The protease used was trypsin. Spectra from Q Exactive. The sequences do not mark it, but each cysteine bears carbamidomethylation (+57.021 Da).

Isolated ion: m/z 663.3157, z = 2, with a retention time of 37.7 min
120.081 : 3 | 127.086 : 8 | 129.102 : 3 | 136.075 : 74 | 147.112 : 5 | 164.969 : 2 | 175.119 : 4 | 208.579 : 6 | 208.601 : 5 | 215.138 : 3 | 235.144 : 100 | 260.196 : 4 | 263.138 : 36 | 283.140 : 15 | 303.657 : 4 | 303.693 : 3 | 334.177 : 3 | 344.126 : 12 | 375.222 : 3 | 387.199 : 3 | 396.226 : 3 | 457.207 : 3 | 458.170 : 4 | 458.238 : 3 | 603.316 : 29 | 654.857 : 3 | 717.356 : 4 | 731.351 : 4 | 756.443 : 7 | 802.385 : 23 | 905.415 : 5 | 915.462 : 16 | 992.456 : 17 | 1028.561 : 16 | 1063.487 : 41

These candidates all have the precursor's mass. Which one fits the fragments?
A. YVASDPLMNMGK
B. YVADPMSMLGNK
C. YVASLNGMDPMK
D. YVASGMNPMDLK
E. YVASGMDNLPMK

Pick D, YVASGMNPMDLK. Per candidate, the matched b and y ions number 6 for A, 5 for B, 6 for C, 10 for D and 7 for E.

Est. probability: 0.99
Peak labels: 129.102 (y1-H2O) | 136.075 (imm. Y) | 147.112 (y1) | 235.144 (a2) | 260.196 (y2) | 263.138 (b2) | 334.177 (b3) | 344.126 (internal-PMD) | 375.222 (y3) | 457.207 (internal-PMDL) | 458.170 (internal-NPMD) | 603.316 (y5) | 717.356 (y6) | 905.415 (y8) | 992.456 (y9) | 1063.487 (y10)